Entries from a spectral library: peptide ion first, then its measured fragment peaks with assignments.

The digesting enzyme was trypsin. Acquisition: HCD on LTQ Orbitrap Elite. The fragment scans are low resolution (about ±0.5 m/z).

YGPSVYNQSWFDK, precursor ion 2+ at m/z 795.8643
136.09 41
147.12 14 y1
157.07 10
167.11 15
171.04 10
172.04 10
185.05 14
199.20 35
211.19 16
224.04 9
227.17 24
235.20 16
242.16 11
243.14 17
256.14 9
262.12 15 y2
263.15 14
266.09 23
278.13 10
285.18 14
343.27 10
377.08 10
387.15 23 b4-H2O
388.42 9
401.25 10
405.33 12 b4
409.24 25 y3
418.17 10
441.24 9
458.23 11
476.25 16 a5
481.72 9
482.67 10
487.22 15
493.13 10
497.17 10
500.45 9
507.31 10
509.29 9
512.16 9
517.30 11
520.99 14
526.05 12
528.42 12
533.57 9
544.28 12 y8 2+
569.11 12
574.50 9
579.05 10
583.36 10
588.54 16
595.17 17 y4
602.92 9
618.26 10
625.68 10
631.18 11
655.19 9
661.31 10
662.20 11
663.96 10
670.58 18
674.08 10
678.24 12
679.37 25
682.55 37 y5
684.95 10
686.10 49 y11 2+
695.55 9
698.02 10
701.05 11
702.12 28
706.56 9
714.45 18 y12 2+
763.59 9
765.57 9
777.56 12
778.54 11
781.40 9 b7
787.06 13 prec-H2O 2+
789.43 13
793.33 10
818.45 10
837.50 9
845.90 12
907.34 9
920.23 11
924.51 23 y7
959.57 17
992.89 12
996.43 10 b9
1048.92 13
1087.53 100 y8
1088.62 23 y8 iso1
1089.54 23
1186.57 20 y9
1187.60 17 y9 iso1
1273.73 12 y10
1274.71 10 y10 iso1
1306.75 14
1427.79 9 y12
ID confidence: high, 99%

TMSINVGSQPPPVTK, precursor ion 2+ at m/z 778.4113
147.15 3 y1
157.11 15
173.11 6
186.10 5
201.09 8
205.09 14 a2
206.17 4
214.12 8
215.19 3
215.98 4
228.12 4
233.12 12 b2
239.13 4
248.18 8 y2
302.13 28 b3-H2O
315.25 11
320.11 17 b3
383.16 4
387.15 5
391.27 7
392.36 3
414.29 4
415.18 6 b4-H2O
416.12 5
433.23 4 b4
436.31 5
444.26 16 y4
446.22 4
451.20 4
452.49 3
466.20 3
468.12 4
471.23 5
472.20 5
480.43 3
484.21 4
486.16 5
491.17 3
502.13 5
510.31 6
511.71 4
512.44 4
514.35 4
518.90 5
523.26 4
529.23 6 b5-H2O
530.27 4
533.33 3
537.13 4
541.38 30 y5
542.48 8 y5 iso1
547.27 4 b5
552.06 4
555.85 3
564.25 4
565.41 5
567.15 5
569.63 4
572.73 3
582.30 4
586.05 4
595.91 4
600.42 4
601.30 4
604.58 3
620.41 7 y6-H2O
621.32 4
628.29 4 b6-H2O
629.46 4
638.43 100 y6
639.42 38 y6 iso1
640.46 5
646.32 9 b6
647.52 5
668.46 4
672.16 4
685.48 3
705.38 5
716.57 3
728.71 5
729.99 4
748.42 4
749.53 5
750.50 5
751.39 3
760.33 3
853.61 4 y8
871.31 3
892.74 4
910.58 51 y9
911.59 23 y9 iso1
912.47 5
1002.44 3
1009.75 13 y10
1010.70 8 y10 iso1
1123.68 22 y11
1124.70 13 y11 iso1
1125.71 3
1236.83 3 y12
1323.91 7
ID confidence: high, 99%

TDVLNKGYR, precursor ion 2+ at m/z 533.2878
120.10 10
129.03 14
130.02 5
147.17 4
149.02 25
167.05 9
171.09 7
175.06 10 y1
185.11 16
187.11 5
189.11 10 a2
199.17 5 b2-H2O
201.24 4
213.15 9
217.07 26 b2
219.08 10
221.11 100
224.99 44
226.15 5
227.02 7
230.07 8
234.21 8
238.37 5
239.10 38
247.09 14
248.10 8
281.04 16
285.10 6
288.12 5 a3
295.11 29
298.98 24
313.02 6
316.18 22 b3
346.24 5
355.06 9
359.05 5
368.25 4
369.10 21
375.75 14 y6 2+
380.96 4
387.20 5
395.24 22 y3
409.94 6
416.96 8
420.27 8
425.34 65 y7 2+
426.31 4
429.30 8 b4
441.26 4
448.24 5
452.59 4
453.51 5
459.86 5
464.95 5
469.56 4
470.36 5
474.08 5
474.86 5
480.46 4
483.01 22 y8 2+
484.14 5
485.38 4
489.33 6
490.60 5
492.50 4
496.23 4
497.17 6
498.03 5
502.28 4
505.51 4
506.56 5
511.43 13
515.54 19
516.42 5
523.43 16 y4
524.52 45 prec-H2O 2+
525.23 11
527.68 7
587.95 5
605.39 9
606.33 8
620.37 13 y5-NH3
621.41 5 y5-NH3 iso1
637.37 33 y5
638.30 11 y5 iso1
718.43 4
719.39 9
720.56 4
733.51 4
735.40 9
736.67 6
750.46 44 y6
751.44 11 y6 iso1
817.52 7
818.44 11
819.49 6
836.47 8
837.41 5
849.52 14 y7
850.47 6 y7 iso1
ID confidence: high, 99%

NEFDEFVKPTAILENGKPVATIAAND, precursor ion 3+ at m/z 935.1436
157.04 32
185.18 21
186.14 16
200.23 17
226.07 40 b2-H2O
231.00 23
244.05 15 b2
248.13 55 y2
302.23 14 y3-NH3
319.13 18 y3
340.19 30
357.25 27
373.13 21 b3-H2O or y4-NH3
390.11 23 y4
433.77 14
436.35 31
482.26 15
511.20 15
513.24 30
558.41 19
597.20 14
598.16 19
605.83 57
606.52 46
626.27 28
627.33 14
635.41 16 b5
636.57 26
661.45 14
662.51 26
669.18 15
679.30 14
692.15 14
725.36 22
726.43 14
735.04 16
738.41 15
758.29 21
767.67 15
782.38 19 b6
790.55 31
793.41 17
795.67 19
799.72 27
822.32 14
840.45 25
853.41 16
859.63 20
866.45 23
867.57 20
871.57 100 y9
872.57 45 y9 iso1
873.67 18
881.42 31 b7
882.44 16 b7 iso1
897.36 15
928.74 15
929.59 21 prec-H2O 3+
965.58 14
985.65 63
986.52 36
1032.80 16
1060.53 35
1061.52 18
1065.11 19 b19 2+
1100.84 22 b20 2+
1129.65 21
1130.75 14
1142.57 62
1143.37 20
1151.39 61 b21 2+
1152.20 19
1153.82 15
1158.53 14
1174.65 77
1175.59 58
1176.54 19
1192.96 71
1193.90 63
1194.86 15
1199.05 25
1207.95 37 b22 2+
1208.71 17
1210.57 21
1211.68 20
1214.88 26
1223.41 21
1224.38 20
1235.18 19
1243.51 28 b23 2+
1244.26 15
1261.60 15 b11-NH3
1270.11 19
1278.79 22 b11 or b24 2+
1279.74 24
1294.57 20
1309.41 18
1391.79 16 b12
1504.87 16 b13
1545.28 14
ID confidence: high, 99%